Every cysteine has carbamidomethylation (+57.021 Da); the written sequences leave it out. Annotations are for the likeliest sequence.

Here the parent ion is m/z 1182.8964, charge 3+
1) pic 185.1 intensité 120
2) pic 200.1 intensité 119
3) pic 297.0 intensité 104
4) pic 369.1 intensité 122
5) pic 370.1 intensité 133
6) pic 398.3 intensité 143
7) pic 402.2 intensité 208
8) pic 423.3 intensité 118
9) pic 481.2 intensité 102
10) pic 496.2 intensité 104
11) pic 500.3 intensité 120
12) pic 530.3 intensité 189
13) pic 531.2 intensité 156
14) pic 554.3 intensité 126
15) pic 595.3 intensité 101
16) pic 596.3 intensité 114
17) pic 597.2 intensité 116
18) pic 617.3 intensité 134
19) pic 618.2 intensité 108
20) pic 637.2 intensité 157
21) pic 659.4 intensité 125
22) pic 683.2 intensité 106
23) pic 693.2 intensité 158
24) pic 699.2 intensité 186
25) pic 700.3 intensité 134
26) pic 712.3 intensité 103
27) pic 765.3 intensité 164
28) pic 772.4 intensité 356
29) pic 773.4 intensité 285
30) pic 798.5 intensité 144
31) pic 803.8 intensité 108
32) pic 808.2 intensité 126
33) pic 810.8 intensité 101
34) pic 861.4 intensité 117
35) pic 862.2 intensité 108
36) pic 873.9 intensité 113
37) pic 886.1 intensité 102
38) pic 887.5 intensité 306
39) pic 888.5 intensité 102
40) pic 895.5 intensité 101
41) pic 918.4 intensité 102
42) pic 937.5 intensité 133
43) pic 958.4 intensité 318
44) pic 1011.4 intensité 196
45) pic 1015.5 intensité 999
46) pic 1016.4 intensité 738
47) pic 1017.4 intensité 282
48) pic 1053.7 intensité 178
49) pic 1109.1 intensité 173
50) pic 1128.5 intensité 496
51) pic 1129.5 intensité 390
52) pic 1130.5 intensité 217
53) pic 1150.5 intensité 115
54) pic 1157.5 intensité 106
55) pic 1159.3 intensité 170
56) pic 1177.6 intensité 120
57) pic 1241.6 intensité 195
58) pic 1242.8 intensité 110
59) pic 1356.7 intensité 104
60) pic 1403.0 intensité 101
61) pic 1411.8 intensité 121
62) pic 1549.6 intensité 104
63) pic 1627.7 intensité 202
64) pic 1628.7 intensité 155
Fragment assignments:
* 402.2 = y3
* 530.3 = y5
* 554.3 = b5-NH3
* 659.4 = y6
* 683.2 = b6-NH3
* 772.4 = y7
* 887.5 = y8
* 888.5 = y8 isotope
* 958.4 = y9
* 1015.5 = y10
* 1016.4 = y10 isotope
* 1128.5 = y11
* 1129.5 = y11 isotope
* 1241.6 = y12
* 1242.8 = y12 isotope
* 1627.7 = y16
* 1628.7 = y16 isotope
ID: LLETNECSGCDLTQANLSNANLIGADLEGANLR (0.90)
Modified residues: only the fixed ones
Elemental formula: C144H240N44O56S2
Intensity explained: 45%
Protein: Pentapeptide repeat (Tery_0401, Q119F7)
Position in protein: 32-64
Species: Trichodesmium erythraeum
Neutral mass: 3545.667 Da
Stretches of unproven order: L1-L17, S18-N21, G29-A30, N31-R33

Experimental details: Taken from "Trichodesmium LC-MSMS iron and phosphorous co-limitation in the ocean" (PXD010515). The sample material stems from Trichodesmium erythraeum IMS101. Recorded for this sample: strain: IMS101. The proteins were cleaved with trypsin. The data come from Orbitrap Fusion. MS2 resolution: low (0.5 m/z tolerance).